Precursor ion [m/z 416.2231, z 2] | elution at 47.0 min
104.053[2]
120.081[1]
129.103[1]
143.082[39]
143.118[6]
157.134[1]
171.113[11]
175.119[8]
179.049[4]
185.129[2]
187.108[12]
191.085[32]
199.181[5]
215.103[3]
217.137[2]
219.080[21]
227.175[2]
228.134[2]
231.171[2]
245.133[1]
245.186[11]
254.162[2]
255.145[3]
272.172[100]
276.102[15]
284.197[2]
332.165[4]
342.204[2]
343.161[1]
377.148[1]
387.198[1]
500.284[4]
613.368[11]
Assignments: 104.053 M immonium, 175.119 y1+, 191.085 a2+, 199.181 internal LL-CO, 217.137 internal ML-CO, 219.080 b2+, 227.175 internal LL, 245.133 internal ML, 254.162 y2-H2O+, 255.145 y2-NH3+, 272.172 y2+, 332.165 b3+, 342.204 internal LLD, 387.198 y3+, 500.284 y4+, 613.368 y5+
Leading candidate: SMLLDPR (confidence 0.99)
Modified residues: none; Elemental formula: C35H62N10O11S; Calculated mass: 830.4320 Da; Intensity explained: 63%; Order not shown by the fragments: S1-M2

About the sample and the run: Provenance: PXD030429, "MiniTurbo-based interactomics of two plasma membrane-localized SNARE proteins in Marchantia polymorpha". The origin of the sample is Marchantia polymorpha. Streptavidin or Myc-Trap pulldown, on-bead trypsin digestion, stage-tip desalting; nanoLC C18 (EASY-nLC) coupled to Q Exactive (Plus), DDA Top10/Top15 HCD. The protease used was trypsin. The instrument was Q Exactive, and the fragmentation method was HCD.